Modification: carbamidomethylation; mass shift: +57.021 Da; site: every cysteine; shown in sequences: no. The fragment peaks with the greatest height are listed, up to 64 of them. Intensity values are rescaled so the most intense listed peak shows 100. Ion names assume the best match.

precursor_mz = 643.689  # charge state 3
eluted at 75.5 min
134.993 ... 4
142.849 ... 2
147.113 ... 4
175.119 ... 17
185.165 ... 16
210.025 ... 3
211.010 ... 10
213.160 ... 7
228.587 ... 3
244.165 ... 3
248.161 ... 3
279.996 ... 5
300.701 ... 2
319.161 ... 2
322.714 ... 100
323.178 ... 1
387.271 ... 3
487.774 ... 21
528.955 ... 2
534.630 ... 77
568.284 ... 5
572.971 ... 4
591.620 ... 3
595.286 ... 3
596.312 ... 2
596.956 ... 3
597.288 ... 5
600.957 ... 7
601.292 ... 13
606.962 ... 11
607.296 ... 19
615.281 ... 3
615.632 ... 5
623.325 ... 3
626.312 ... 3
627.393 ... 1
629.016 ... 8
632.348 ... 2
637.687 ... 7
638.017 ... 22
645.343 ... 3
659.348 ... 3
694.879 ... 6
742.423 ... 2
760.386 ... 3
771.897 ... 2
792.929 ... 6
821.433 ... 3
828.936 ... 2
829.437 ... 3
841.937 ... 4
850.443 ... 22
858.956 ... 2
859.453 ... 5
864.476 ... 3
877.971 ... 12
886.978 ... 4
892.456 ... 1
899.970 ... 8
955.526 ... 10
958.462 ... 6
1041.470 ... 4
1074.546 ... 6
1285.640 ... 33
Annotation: [(175.119, "y_1+"), (387.271, "y_3+"), (322.714, "y_5++"), (487.774, "y_8++"), (645.343, "y_11++"), (694.879, "y_12++"), (534.630, "y_14+++"), (858.956, "y_15++"), (572.971, "y_15+++"), (213.160, "b_2+"), (955.526, "b_9+"), (1285.640, "b_12+"), (771.897, "b_14++"), (821.433, "b_15++"), (877.971, "b_16++"), (627.393, "y_5-NH3+"), (742.423, "y_6-NH3+"), (792.929, "y_14-NH3++"), (850.443, "y_15-NH3++"), (899.970, "y_16-NH3++"), (185.165, "a_2+"), (637.687, "p-H2O+++"), (638.017, "p-NH3+++")]
Ranking:
- IVDGRVVSETNDTRVLR (99%)
Mods: none
Calculated mass: 1928.0439 Da
Intensity explained: 68%
Backbone bonds with an ion: 9 of 16
Protein: Keratin, type I cytoskeletal 18 (Krt18, P05784)
Position in protein: 406-422
Species: Mus musculus
Measured neutral mass: 1928.045 Da
Order not shown by the fragments: I1-V2, G4-R5, V7-E9, T10-D12, T13-R14

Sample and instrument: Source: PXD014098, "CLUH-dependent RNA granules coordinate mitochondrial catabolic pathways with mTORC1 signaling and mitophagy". Sample: Mus musculus. Experimental condition: material: primary hepatocytes; genotype: liver-specific Cluh knockout. Proteins were digested with trypsin. Precursors were fragmented using HCD; instrument: Q Exactive.